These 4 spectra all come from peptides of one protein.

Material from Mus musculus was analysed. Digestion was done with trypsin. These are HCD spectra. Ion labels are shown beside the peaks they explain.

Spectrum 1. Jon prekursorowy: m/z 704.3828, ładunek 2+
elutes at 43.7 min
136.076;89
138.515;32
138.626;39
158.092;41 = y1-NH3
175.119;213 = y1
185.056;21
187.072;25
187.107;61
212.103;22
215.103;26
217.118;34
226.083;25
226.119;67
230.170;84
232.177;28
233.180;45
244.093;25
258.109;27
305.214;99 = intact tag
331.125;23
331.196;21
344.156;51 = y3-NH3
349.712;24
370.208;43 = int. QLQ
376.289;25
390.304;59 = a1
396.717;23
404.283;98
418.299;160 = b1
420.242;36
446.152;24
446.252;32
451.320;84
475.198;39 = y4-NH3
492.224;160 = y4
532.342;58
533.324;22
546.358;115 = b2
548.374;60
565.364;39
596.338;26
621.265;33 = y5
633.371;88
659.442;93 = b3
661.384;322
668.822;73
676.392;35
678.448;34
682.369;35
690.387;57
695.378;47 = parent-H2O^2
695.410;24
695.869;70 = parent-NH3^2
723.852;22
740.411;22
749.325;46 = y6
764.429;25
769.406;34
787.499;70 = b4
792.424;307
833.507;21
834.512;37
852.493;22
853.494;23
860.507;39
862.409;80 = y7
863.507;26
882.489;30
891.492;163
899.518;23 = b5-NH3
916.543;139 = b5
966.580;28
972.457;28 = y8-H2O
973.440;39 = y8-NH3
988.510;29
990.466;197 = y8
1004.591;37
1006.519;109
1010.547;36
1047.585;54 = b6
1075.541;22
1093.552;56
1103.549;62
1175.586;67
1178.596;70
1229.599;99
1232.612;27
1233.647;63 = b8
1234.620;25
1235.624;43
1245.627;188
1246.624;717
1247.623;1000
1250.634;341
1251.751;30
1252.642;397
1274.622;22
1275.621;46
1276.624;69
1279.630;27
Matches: {"[+304.2071]-IQLQEMGER": 0.99}

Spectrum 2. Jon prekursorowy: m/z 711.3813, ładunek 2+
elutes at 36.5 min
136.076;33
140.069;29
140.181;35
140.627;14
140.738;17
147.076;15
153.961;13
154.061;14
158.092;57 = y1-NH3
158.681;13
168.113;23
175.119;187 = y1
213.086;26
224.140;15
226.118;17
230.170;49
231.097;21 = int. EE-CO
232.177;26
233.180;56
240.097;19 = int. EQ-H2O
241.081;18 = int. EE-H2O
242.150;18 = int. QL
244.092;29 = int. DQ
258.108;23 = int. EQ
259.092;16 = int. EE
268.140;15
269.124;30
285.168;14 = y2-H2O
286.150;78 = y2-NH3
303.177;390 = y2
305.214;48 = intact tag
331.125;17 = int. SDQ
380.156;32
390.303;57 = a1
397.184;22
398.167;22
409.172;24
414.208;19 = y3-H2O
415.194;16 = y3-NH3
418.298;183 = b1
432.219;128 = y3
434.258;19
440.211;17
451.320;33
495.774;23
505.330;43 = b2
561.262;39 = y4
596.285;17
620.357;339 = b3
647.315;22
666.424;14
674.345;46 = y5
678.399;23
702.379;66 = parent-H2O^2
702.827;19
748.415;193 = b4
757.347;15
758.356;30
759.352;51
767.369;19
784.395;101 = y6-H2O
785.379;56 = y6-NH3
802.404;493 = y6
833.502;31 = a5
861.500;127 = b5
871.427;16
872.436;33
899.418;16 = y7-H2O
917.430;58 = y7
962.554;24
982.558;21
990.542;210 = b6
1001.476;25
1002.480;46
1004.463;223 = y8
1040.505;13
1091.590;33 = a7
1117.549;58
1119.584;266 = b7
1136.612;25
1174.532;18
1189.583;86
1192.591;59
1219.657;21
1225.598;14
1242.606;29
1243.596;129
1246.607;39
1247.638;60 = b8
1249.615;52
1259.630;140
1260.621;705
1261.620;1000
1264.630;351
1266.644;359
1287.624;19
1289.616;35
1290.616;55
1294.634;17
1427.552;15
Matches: {"[+304.2071]-LSDQLEEQR": 0.99}

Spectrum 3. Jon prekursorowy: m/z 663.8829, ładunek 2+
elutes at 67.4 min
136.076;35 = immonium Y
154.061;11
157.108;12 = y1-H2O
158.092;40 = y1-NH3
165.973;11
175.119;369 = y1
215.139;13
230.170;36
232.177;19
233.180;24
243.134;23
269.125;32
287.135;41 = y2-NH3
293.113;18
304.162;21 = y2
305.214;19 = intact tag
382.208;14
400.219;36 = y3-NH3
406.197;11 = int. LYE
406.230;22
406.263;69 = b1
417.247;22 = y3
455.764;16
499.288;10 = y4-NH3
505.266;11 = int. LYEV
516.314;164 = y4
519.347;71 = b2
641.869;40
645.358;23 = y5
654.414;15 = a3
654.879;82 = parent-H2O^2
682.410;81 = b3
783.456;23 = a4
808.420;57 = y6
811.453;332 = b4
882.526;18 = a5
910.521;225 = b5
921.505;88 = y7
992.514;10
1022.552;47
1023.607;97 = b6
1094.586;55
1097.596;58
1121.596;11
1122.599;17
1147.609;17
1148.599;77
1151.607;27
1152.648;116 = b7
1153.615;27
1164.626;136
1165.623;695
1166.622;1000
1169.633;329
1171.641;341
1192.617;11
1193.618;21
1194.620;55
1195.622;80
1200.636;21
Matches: {"[+304.2071]-TLYEVLER": 0.99}

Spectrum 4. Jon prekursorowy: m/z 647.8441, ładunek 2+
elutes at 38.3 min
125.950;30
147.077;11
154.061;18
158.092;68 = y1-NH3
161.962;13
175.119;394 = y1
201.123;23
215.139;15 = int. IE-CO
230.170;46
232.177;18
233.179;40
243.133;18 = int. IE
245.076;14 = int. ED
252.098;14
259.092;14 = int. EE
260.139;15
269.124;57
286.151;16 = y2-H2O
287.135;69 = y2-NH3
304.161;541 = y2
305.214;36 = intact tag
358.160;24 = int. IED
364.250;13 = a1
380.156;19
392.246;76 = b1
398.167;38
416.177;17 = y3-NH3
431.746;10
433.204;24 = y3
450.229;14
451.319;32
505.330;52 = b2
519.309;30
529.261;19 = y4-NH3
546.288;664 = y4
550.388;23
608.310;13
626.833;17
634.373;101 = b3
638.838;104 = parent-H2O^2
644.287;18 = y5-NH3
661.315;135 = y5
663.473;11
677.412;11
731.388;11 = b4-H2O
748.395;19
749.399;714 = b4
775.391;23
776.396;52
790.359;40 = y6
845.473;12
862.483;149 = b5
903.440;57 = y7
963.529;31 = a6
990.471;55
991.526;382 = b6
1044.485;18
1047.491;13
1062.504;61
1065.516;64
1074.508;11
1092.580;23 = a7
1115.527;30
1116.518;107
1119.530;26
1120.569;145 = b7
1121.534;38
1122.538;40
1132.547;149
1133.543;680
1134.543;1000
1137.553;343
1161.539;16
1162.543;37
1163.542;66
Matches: {"[+304.2071]-SIEDIEER": 0.99}

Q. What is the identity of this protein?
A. Nesprin-1 (Syne1, Q6ZWR6).